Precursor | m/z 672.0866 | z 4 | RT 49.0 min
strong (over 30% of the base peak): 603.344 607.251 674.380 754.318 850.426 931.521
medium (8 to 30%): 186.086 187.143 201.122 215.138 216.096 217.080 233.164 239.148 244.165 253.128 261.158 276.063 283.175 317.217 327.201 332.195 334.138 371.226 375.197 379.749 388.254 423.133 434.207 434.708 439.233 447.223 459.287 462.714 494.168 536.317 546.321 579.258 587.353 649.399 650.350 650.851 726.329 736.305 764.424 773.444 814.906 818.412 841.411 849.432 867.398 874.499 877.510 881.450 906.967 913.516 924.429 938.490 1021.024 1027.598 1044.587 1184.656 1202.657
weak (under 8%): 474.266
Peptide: C[Carbamidomethyl]DFALFLGASSENAGTLGTVAGSAAGLK (confidence 0.99)
Formula: C116H185N31O40S | Precursor mass error: +2.1 ppm | Share of listed intensity explained: 66% | Protein's organism: Homo sapiens
Peak identities: 674.380 y8; 603.344 y7; 754.318 b6; 931.521 y11; 607.251 b5; 423.133 b3; 773.444 y9; 276.063 b2; 494.168 b4; 913.516 y11-H2O; 317.217 y3; 201.122 internal TV; 261.158 internal LF; 726.329 a6; 388.254 y4; 924.429 b8; 546.321 y6; 1184.656 y14-H2O; 874.499 y10; 334.138 internal DFA; 579.258 a5; 233.164 internal LF-CO; 459.287 y5; 215.138 internal TL; 1044.587 y12; 186.086 internal NA; 447.223 internal DFAL; 187.143 internal TL-CO; 216.096 internal GAS; 217.080 internal SE; 881.450 y20++; 736.305 b6-H2O; 332.195 internal FAL; 867.398 b7; 1202.657 y14; 371.226 y4-NH3

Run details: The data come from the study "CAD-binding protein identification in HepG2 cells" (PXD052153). The analysed material came from Homo sapiens. Experimental condition: strain: HepG2; material: cell lysate; genotype: stable expression of FLAG-tagged CAD; treatment: pull-down with bait FLAG-CAD; extract: anti-FLAG M2 affinity purification, on-bead tryptic digest. Proteins were digested with trypsin. Instrument = Q Exactive; fragmentation = HCD.